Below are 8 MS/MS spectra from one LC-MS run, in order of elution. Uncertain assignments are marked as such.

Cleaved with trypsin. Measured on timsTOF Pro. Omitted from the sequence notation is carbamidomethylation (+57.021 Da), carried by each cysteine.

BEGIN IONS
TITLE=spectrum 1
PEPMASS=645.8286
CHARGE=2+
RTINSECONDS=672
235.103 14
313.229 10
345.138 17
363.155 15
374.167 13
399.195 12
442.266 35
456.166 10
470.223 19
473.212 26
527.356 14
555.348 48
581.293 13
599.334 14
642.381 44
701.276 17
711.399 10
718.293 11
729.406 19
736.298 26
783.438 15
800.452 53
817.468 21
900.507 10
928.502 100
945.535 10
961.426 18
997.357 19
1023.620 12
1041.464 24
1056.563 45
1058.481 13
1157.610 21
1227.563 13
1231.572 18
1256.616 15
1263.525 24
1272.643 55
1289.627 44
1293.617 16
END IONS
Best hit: AKIELSSAQQTD
Estimated confidence: almost certain
Alternatives: none found
Modifications: none | Precursor mass error: -2.8 ppm | Residues whose order the peaks leave open: A1-I3
Matched peaks: 313.23 b3; 345.14 y3-18; 363.16 y3; 374.17 internal SSAQ; 442.27 b4; 527.36 a5; 555.35 b5; 642.38 b6; 711.40 b7-18; 718.29 y7-18; 729.41 b7; 736.30 y7; 783.44 b8-17; 800.45 b8; 900.51 a9; 928.50 b9; 961.43 y9-17; 1056.56 b10; 1157.61 b11

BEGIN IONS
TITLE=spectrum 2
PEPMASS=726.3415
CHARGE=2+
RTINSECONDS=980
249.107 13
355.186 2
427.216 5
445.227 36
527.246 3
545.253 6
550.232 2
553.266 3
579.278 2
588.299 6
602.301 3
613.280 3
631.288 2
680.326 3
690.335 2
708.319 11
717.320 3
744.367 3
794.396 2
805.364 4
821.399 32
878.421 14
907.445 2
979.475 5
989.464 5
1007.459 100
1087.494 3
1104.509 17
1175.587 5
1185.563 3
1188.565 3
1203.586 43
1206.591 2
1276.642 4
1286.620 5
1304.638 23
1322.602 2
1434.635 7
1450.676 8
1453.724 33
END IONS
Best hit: KTAEDYLGEPVTE
Estimated confidence: almost certain
Alternatives: none found
Modifications: none | Precursor mass error: -9.8 ppm | Residues whose order the peaks leave open: K1-D5
Matched peaks: 249.11 y2; 427.22 y4-18; 445.23 y4; 527.25 b5-18; 545.25 b5; 602.30 b11(2+); 613.28 y6-18; 631.29 y6; 680.33 a6; 708.32 b6; 744.37 y7; 821.40 b7; 878.42 b8; 907.45 y8; 979.48 a9; 989.46 b9-18; 1007.46 b9; 1087.49 b10-17; 1104.51 b10; 1175.59 a11; 1185.56 b11-18; 1203.59 b11; 1276.64 a12; 1286.62 b12-18; 1304.64 b12

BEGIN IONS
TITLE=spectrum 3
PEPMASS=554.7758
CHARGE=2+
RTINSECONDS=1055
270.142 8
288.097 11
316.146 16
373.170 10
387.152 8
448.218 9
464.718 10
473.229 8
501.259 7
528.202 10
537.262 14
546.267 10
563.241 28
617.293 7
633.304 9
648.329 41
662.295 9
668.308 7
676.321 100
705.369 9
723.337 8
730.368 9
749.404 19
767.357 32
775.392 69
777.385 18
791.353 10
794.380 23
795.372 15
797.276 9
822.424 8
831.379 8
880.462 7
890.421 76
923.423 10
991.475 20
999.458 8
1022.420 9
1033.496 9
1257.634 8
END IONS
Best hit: FKGDDIVDTV
Estimated confidence: almost certain
Alternatives: none found
Modifications: none | Precursor mass error: -7.0 ppm | Residues whose order the peaks leave open: F1-D4
Matched peaks: 316.15 y3-18; 448.22 b4; 546.27 prec-17(2+); 563.24 b5; 648.33 a6; 676.32 b6; 775.39 b7; 890.42 b8; 991.48 b9

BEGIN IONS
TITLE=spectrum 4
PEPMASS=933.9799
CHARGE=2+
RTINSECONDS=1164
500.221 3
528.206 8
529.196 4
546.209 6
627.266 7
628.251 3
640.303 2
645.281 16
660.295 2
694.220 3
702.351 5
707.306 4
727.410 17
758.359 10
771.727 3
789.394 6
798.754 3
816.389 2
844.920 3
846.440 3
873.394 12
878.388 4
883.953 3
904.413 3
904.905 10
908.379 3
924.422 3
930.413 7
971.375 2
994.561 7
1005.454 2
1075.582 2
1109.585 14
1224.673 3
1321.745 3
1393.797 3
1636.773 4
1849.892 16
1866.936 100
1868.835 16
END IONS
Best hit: TSDNGAVIDGPLPLNGAQK
Estimated confidence: highly likely
Alternatives: none found
Modifications: none | Precursor mass error: -1.6 ppm | Residues whose order the peaks leave open: T1-A6, P11-L12, P13-K19
Matched peaks: 528.21 b6-18; 529.20 b6-17; 546.21 b6; 627.27 b7-18; 628.25 b7-17; 645.28 b7; 727.41 y7; 758.36 b8; 873.39 b9; 930.41 b10; 994.56 y10; 1109.59 y11; 1321.75 y13; 1866.94 prec

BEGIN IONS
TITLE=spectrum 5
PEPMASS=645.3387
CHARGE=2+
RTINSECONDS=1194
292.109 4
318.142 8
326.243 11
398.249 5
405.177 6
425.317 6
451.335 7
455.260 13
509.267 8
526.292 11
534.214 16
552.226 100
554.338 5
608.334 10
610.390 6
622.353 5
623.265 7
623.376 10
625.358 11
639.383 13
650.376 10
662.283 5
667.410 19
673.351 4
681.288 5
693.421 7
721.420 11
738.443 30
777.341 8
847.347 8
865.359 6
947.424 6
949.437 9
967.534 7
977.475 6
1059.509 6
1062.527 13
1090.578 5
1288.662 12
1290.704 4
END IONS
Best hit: IVIVANGAPYGSE
Estimated confidence: almost certain
Alternatives: none found
Modifications: none | Precursor mass error: -2.7 ppm | Residues whose order the peaks leave open: I1-I3, A5-N6, P9-Y10, G11-E13
Matched peaks: 292.11 y3; 318.14 internal PYG; 326.24 b3; 405.18 internal PYGS; 425.32 b4; 534.21 y5-18; 552.23 y5; 610.39 b6; 623.27 y6; 650.38 b7-17; 662.28 y7-18; 667.41 b7; 721.42 b8-17; 738.44 b8; 847.35 y9-18; 865.36 y9; 947.42 y10-17; 1059.51 y11-18

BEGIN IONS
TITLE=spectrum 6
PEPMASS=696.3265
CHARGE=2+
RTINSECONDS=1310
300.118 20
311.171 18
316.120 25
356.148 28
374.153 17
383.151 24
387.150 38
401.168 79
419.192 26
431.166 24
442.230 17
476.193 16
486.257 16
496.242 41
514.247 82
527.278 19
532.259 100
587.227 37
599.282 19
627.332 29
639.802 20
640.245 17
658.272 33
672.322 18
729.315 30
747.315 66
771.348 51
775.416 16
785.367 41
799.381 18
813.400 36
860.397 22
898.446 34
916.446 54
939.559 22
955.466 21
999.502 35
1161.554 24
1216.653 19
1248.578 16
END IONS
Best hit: DTTTIIDGVGEEAA
Estimated confidence: about even
Alternatives: none found
Matched peaks: 300.12 b3-18; 387.15 internal GEEA; 401.17 b4-18; 476.19 y5; 514.25 b5-18; 532.26 b5; 627.33 b6-18; 729.32 y8-18; 747.32 y8; 799.38 b8-18; 860.40 y9; 898.45 b9-18; 916.45 b9; 955.47 b10-18

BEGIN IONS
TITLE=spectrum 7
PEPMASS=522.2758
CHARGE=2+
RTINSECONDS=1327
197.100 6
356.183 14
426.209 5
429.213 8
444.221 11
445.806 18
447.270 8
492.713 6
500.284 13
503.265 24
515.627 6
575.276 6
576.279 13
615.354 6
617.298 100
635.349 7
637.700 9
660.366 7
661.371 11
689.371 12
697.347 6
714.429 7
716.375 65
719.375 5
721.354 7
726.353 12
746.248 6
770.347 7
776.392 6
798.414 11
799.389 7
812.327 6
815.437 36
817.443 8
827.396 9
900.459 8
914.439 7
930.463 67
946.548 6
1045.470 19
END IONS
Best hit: LDVVNFISH
Estimated confidence: almost certain
Alternatives: none found
Modifications: none | Precursor mass error: -7.4 ppm | Residues whose order the peaks leave open: F6-H9
Matched peaks: 503.27 y4; 617.30 y5; 716.38 y6; 798.41 y7-17; 815.44 y7; 930.46 y8

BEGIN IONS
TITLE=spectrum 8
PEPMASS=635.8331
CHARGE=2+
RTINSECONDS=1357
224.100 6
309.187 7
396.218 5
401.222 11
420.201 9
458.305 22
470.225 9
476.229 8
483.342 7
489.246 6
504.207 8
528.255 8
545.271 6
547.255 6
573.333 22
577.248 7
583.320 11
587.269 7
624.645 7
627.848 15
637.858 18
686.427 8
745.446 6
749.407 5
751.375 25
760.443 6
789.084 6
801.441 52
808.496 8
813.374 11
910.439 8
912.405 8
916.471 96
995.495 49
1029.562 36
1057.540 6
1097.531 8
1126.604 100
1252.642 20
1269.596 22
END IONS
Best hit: SGPLDDIDVALR
Estimated confidence: about even
Alternatives: SGPLDDIDVAIR [about even]
The sequence fits with Ile and with Leu.
Matched peaks for the first candidate: 224.10 b3-18; 401.22 y7(2+); 458.31 y4; 470.23 b5; 573.33 y5; 583.32 y11-18(2+); 686.43 y6; 801.44 y7; 813.37 b8; 916.47 y8; 1029.56 y9; 1126.60 y10